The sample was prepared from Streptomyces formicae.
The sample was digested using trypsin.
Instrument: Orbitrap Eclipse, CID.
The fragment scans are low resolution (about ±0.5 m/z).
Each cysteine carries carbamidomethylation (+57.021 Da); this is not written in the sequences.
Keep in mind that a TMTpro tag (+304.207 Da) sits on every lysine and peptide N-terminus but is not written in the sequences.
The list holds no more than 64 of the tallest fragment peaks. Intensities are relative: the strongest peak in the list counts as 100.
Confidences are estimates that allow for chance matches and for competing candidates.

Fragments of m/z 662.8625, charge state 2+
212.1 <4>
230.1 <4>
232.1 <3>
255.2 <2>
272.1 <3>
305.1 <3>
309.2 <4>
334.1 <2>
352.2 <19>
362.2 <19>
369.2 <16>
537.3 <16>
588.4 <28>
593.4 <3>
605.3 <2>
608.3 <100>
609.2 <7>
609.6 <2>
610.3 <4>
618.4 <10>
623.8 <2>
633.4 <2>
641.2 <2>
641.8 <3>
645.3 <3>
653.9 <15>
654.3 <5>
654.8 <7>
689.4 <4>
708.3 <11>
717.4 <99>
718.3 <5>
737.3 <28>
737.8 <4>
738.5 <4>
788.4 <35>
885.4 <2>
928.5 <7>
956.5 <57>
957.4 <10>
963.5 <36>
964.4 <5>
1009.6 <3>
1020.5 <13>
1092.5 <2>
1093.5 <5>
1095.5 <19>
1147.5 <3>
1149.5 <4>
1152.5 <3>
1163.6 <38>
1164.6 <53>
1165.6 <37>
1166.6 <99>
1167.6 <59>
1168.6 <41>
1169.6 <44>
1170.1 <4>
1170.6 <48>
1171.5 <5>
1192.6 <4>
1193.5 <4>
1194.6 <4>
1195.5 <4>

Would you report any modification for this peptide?
The answer is no.

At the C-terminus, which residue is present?
The residue is arginine (R).

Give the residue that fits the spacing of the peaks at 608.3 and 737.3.
The difference is 129.0, which corresponds to glutamate (E), residue mass 129.0.

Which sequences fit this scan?
GPEEAPAPPR
How sure: 0.99
Also possible: n/a

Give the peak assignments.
{"y6": 608.3, "b4": 717.4, "b7": 956.5, "y9": 963.5, "b5": 788.4, "y7": 737.3, "b3": 588.4, "b1": 362.2, "y3-NH3": 352.2, "y5": 537.3, "y3": 369.2, "parent-H2O++": 653.9, "b7 iso1": 957.4, "y6 iso1": 609.2, "a7": 928.5, "y9 iso1": 964.4, "b4 iso1": 718.3, "a4": 689.4, "y2": 272.1, "a1": 334.1, "b6": 885.4, "y2-NH3": 255.2}

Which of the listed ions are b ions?
b1, b3, b4, b5, b6 and b7.

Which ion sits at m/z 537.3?
Ion: y5. m/z: 537.3. Corresponds to the last 5 residues (PAPPR), charge 1+.

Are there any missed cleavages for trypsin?
Missed cleavages: none.